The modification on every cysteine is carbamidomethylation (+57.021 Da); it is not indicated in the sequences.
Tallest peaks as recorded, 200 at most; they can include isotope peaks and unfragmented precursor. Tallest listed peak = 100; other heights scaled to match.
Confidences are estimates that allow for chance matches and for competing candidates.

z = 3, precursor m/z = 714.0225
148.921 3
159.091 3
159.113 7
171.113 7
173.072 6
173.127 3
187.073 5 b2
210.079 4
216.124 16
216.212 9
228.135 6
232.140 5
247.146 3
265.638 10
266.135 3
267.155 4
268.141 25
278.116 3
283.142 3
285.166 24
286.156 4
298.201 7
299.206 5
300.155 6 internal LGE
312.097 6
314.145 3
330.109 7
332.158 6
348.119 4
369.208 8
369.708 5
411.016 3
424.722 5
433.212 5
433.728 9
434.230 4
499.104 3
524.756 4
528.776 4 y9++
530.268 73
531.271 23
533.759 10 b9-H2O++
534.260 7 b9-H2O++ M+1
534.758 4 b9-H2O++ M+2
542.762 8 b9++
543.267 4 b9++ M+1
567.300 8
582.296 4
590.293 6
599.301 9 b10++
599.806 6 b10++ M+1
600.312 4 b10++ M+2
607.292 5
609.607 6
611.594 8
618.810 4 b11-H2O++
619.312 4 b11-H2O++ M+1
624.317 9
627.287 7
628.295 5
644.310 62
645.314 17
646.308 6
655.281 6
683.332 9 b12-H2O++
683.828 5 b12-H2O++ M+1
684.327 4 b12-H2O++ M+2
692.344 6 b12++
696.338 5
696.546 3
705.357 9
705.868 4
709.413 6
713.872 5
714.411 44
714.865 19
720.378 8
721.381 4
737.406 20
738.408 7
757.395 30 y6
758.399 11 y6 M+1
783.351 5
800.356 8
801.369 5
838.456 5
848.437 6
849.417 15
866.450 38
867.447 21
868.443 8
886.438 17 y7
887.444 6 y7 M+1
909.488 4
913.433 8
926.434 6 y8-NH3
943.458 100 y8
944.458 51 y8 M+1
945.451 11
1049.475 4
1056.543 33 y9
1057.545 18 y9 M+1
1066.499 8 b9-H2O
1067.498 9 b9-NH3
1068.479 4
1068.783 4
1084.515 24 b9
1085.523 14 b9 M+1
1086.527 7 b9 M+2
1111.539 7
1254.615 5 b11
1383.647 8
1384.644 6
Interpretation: EGYTIYKTQLGEDHEKTK [85%]
Modified residues: none; Formula: C94H146N24O33; Monoisotopic mass: 2139.0484 Da; Precursor mass error: -1.3 ppm; Share of listed intensity explained: 36%; Backbone bonds with an ion: 5 of 17; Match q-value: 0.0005; From protein: Clustered mitochondria protein homolog (Cluh, Q5SW19); Location: 1173-1190; Organism: Mus musculus; Precursor neutral mass: 2139.046 Da

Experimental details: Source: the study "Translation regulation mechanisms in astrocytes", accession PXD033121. Organism(s): Mus musculus. Proteins were digested with trypsin. The instrument in this experiment was Q Exactive HF; ions were fragmented by HCD.